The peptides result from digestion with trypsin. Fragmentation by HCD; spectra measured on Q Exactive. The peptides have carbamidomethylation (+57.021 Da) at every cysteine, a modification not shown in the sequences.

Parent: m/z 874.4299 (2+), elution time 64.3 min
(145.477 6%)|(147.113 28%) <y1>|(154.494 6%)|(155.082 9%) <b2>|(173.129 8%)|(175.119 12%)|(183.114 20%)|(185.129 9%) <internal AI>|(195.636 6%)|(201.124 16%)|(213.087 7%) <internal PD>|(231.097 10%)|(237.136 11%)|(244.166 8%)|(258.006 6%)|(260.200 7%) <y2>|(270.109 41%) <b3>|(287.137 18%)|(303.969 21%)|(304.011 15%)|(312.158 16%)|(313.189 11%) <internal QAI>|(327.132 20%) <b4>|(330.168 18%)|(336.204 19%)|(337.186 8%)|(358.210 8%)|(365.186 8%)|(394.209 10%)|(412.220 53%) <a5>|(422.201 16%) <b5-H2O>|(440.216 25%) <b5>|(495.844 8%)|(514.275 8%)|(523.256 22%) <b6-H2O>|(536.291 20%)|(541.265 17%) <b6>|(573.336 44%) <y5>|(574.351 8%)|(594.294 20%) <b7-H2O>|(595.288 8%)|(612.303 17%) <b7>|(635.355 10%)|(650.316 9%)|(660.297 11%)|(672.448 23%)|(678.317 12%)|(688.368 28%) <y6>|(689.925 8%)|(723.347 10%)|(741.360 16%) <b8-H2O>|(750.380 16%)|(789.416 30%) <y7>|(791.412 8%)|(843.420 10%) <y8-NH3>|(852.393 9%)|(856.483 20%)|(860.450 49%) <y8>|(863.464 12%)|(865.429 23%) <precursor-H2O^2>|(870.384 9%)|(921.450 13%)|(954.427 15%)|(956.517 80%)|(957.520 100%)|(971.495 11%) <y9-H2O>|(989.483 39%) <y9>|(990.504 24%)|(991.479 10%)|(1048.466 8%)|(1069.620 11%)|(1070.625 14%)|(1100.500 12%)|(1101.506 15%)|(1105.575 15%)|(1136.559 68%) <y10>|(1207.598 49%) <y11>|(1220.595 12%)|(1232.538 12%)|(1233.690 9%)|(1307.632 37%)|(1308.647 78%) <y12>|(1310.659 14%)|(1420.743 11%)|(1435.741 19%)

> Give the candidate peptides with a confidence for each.
GPDGLTAFEATDNQAIK [confident, 99%]

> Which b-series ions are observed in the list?
b2, b3, b4, b5, b6 and b7.